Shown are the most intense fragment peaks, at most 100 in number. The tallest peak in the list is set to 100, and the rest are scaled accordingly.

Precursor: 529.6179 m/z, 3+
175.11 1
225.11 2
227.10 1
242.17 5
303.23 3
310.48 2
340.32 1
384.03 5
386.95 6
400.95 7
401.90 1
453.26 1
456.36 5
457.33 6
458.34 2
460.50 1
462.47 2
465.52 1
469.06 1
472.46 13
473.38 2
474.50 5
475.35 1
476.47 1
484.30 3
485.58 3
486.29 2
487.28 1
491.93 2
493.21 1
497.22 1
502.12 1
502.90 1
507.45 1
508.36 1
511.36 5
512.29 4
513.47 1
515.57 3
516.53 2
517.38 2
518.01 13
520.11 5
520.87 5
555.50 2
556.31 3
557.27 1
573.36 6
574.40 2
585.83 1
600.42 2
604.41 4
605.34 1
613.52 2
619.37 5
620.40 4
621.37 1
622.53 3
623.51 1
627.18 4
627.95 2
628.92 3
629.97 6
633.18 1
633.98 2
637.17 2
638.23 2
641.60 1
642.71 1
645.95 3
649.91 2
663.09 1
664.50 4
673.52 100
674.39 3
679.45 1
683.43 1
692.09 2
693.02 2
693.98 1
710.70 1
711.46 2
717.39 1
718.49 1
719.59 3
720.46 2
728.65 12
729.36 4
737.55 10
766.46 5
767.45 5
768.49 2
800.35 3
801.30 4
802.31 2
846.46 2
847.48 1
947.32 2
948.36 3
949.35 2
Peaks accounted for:
303.23,y2
573.36,y9++
629.97,y10++
673.52,y11++
737.55,y12++
242.17,b2
456.36,b8++
728.65,y12-H2O++
Best match: IQSLDQLLEEDKR 98%
PTMs: none | Chemical formula: C67H115N19O25 | Theoretical neutral mass: 1585.8312 Da | Error: +0.5 ppm | Backbone bonds with an ion: 6 of 12 | Precursor neutral mass: 1585.832 Da

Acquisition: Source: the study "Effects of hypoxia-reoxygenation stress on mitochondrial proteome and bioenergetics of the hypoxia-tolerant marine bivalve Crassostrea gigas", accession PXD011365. Origin (species): Magallana gigas. Gill mitochondria isolated; total proteins separated by 1D PAGE and in-gel trypsin digested (LTQ Orbitrap Classic), or phosphoproteins enriched with Pro-Q Diamond, short 1D PAGE cleanup, in-gel digestion, StageTips; C18 nanoLC, data-dependent CID MS/MS on LTQ Orbitrap Velos. Recorded for this sample: material: gill mitochondria; extract: phosphoprotein-enriched mitochondrial proteins. Proteins were proteolysed with trypsin. Fragment masses are of low resolution, good to about 0.5 m/z.